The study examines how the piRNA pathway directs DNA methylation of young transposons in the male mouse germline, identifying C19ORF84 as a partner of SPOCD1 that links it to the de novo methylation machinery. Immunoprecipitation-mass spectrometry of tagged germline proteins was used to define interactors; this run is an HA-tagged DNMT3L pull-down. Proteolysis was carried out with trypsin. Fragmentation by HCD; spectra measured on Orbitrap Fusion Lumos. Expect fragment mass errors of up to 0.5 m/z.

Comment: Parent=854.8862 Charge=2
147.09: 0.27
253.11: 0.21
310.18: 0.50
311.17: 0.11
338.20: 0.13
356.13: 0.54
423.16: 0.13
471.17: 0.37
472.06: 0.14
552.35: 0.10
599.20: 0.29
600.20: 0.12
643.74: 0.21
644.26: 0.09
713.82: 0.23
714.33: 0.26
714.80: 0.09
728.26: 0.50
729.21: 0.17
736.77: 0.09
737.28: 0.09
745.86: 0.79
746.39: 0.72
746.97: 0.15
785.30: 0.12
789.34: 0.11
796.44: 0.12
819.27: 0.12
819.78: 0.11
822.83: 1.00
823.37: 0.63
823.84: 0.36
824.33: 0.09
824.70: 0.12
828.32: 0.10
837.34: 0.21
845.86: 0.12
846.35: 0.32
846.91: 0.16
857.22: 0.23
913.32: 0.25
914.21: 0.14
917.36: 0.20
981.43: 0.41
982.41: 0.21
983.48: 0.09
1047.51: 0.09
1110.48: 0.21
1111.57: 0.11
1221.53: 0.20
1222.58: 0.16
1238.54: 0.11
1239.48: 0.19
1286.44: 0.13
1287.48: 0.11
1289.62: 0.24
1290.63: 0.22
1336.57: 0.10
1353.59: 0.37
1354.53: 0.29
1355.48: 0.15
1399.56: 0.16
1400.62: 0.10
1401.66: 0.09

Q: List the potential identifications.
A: AFHDQEGAGPM[Oxidation]EIYK 0.99

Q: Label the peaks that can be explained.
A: 147.09 y1, 310.18 y2, 423.16 y3, 552.35 y4, 796.44 y6, 981.43 y9, 1110.48 y10, 1238.54 y11, 1353.59 y12, 745.86 y13(2+), 819.27 y14(2+), 356.13 b3, 471.17 b4, 599.20 b5, 728.26 b6, 785.30 b7, 913.32 b9, 1286.44 b12, 643.74 b12(2+), 1399.56 b13, 1221.53 y11-NH3, 1336.57 y12-NH3, 338.20 b3-H2O, 828.32 a8, 845.86 precursor-H2O(2+), 472.06 b4 M+1, 600.20 b5 M+1, 729.21 b6 M+1, 914.21 b9 M+1, 982.41 y9 M+1, 1111.57 y10 M+1, 1222.58 y11-NH3 M+1, 1287.48 b12 M+1, 1354.53 y12 M+1, 1400.62 b13 M+1

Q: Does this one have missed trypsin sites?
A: None.

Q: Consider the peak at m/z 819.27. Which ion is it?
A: The annotation at m/z 819.27 is y14(2+), which stands for the last 14 residues (FHDQEGAGPMEIYK), charge 2+.

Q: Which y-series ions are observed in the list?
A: y1, y2, y3, y4, y6, y9, y10, y11, y12, y13 and y14.

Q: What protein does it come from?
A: DNA (cytosine-5)-methyltransferase 3-like (Dnmt3l, Q9CWR8), residues 200 to 214.